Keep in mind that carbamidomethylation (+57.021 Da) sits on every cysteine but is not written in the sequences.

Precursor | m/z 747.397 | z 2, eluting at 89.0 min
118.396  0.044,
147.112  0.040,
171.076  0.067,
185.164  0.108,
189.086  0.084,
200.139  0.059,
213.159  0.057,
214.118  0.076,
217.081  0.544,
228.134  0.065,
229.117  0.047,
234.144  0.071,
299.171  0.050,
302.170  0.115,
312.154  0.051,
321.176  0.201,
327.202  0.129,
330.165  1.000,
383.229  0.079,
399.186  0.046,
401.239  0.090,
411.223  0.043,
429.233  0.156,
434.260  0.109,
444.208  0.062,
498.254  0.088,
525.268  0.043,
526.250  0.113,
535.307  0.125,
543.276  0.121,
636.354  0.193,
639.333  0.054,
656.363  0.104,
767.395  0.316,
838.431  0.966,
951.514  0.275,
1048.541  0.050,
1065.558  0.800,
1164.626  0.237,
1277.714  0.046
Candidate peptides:
#1 TDLVNIAMTTLSSK | high
Molecular formula: C63H112N16O23S; Calculated mass: 1492.7807 Da; Matched intensity: 94%; Cleavages seen: 12 of 13; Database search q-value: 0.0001; Measured neutral mass: 1492.779 Da; Stretches of unproven order: T1-D2
Ions assigned:
118.396  0.044 (?),
147.112  0.040 (y1),
171.076  0.067 (?),
185.164  0.108 (int(LV-CO)),
189.086  0.084 (a2),
200.139  0.059 (int(NI-CO)),
213.159  0.057 (int(LV)),
214.118  0.076 (int(VN)),
217.081  0.544 (b2),
228.134  0.065 (int(NI)),
229.117  0.047 (int(DL)),
234.144  0.071 (y2),
299.171  0.050 (int(NIA)),
302.170  0.115 (a3),
312.154  0.051 (b3-H2O),
321.176  0.201 (y3),
327.202  0.129 (int(LVN)),
330.165  1.000 (b3),
383.229  0.079 (?),
399.186  0.046 (?),
401.239  0.090 (a4),
411.223  0.043 (b4-H2O),
429.233  0.156 (b4),
434.260  0.109 (y4),
444.208  0.062 (?),
498.254  0.088 (?),
525.268  0.043 (b5-H2O),
526.250  0.113 (b5-NH3),
535.307  0.125 (y5),
543.276  0.121 (b5),
636.354  0.193 (y6),
639.333  0.054 (b6-NH3),
656.363  0.104 (b6),
767.395  0.316 (y7),
838.431  0.966 (y8),
951.514  0.275 (y9),
1048.541  0.050 (y10-NH3),
1065.558  0.800 (y10),
1164.626  0.237 (y11),
1277.714  0.046 (y12)

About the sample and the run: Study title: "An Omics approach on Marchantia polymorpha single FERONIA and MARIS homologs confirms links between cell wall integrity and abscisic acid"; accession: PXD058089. Sampled organism(s): Marchantia polymorpha. Sample conditions: run type: fraction series; material: thallus with rhizoids; pooled conditions: Tak-1, Tak-2, Mpfer-1, Mpmri-1; extract: strong cation exchange fractionation; fraction: SCX fraction 7. Digestion was done with trypsin. Spectra were recorded on Q Exactive Plus using HCD fragmentation.